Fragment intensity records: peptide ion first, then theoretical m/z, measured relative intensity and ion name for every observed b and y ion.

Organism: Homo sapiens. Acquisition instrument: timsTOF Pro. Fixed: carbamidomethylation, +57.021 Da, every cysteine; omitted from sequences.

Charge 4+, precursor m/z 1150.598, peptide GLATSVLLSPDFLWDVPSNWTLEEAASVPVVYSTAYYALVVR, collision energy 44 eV
800.940:1000 (y14(2+));755.466:527 (b8);842.498:417 (b9);1055.588:393 (y9);850.475:375 (y15(2+));720.440:363 (y6);883.504:355 (y7);373.256:334 (y3)
653.346:319 (y11(2+));642.382:298 (b7);954.541:272 (y8);1201.136:247 (y22(2+));430.230:231 (b5);343.198:229 (b4);529.298:206 (b6);1150.612:201 (y21(2+))
557.377:185 (y5);1305.684:182 (y11);965.028:177 (y18(2+));702.880:152 (y12(2+));274.187:149 (y2);1503.821:141 (y13);1394.713:139 (y25(2+));1314.730:126 (b13)
1615.837:111 (b15);1201.646:105 (b12);1094.070:103 (y20(2+));1443.240:100 (y26(2+));486.340:95 (y4);1600.873:87 (y14);1142.620:51 (y10);1404.752:26 (y12)
528.298:23 (y9(2+))

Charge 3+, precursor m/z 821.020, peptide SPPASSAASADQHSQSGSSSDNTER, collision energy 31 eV
519.252:1000 (y4);527.246:784 (b6);760.322:749 (y14(2+));1138.984:743 (y23(2+));696.293:672 (y13(2+));440.214:562 (b5);1011.423:526 (y20(2+));634.279:456 (y5)
598.283:398 (b7);669.320:363 (b8);896.870:281 (y17(2+));1143.971:53 (b24(2+))

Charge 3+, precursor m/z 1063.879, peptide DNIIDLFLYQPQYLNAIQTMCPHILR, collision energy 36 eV
456.245:1000 (b4);684.356:824 (b6);1123.564:776 (y18(2+));230.077:758 (b2);1367.696:746 (y22(2+));634.834:739 (y10(2+));944.509:643 (b8);1180.106:527 (y19(2+))
929.477:503 (y15(2+));1042.032:497 (y17(2+));1310.182:497 (y21(2+));831.425:479 (b7);795.429:473 (y6);1268.660:461 (y10);1253.640:455 (y20(2+));343.161:436 (b3)
1107.572:400 (b9);571.272:333 (b5);978.003:297 (y16(2+));635.399:285 (y5)

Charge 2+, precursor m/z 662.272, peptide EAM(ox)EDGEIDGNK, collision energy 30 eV
318.177:1000 (y3);847.379:841 (y8);732.352:798 (y7);433.204:653 (y4);546.288:581 (y5);976.422:566 (y9);348.122:436 (b3);477.165:323 (b4)
778.256:259 (b7);261.156:236 (y2);675.331:230 (y6);1123.457:183 (y10);592.192:174 (b5);1006.367:172 (b9);891.340:91 (b8);649.213:74 (b6)

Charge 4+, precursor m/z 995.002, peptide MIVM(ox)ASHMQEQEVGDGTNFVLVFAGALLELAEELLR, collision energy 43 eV
245.132:1000 (b2);344.200:897 (b3);530.330:897 (y4);587.756:849 (b10(2+));659.372:836 (y5);730.409:806 (y6);401.287:776 (y3);930.900:739 (b17(2+))
716.307:673 (b12(2+));972.536:655 (y8);562.273:588 (b5);851.865:576 (b15(2+));880.376:563 (b16(2+));288.203:558 (y2);1085.620:552 (y9);635.374:545 (y11(2+))
786.364:545 (b7);651.786:540 (b11(2+));1110.990:540 (b20(2+));1290.600:540 (b23(2+));1174.505:533 (b10);765.841:515 (b13(2+));491.236:491 (b4);699.404:491 (y13(2+))
1045.463:467 (b9);843.493:400 (y7);1061.456:382 (b19(2+));1167.532:382 (b21(2+));649.305:370 (b6);1397.800:358 (y13);794.352:339 (b14(2+));1326.763:327 (y12)
987.921:321 (b18(2+));1431.607:309 (b12);1530.675:297 (b13);917.404:273 (b8);1198.704:260 (y10);1302.564:61 (b11)

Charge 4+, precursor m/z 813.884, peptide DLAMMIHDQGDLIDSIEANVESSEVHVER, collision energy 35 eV
900.424:1000 (y16(2+));727.344:928 (b13(2+));678.331:896 (y12(2+));670.802:732 (b12(2+));768.400:712 (y6);1091.511:686 (b20(2+));540.289:595 (y4);1071.506:582 (y9)
1112.486:582 (b10);828.374:536 (b15(2+));742.852:366 (y13(2+));1041.977:333 (b19(2+));471.736:255 (y8(2+));562.236:65 (b5)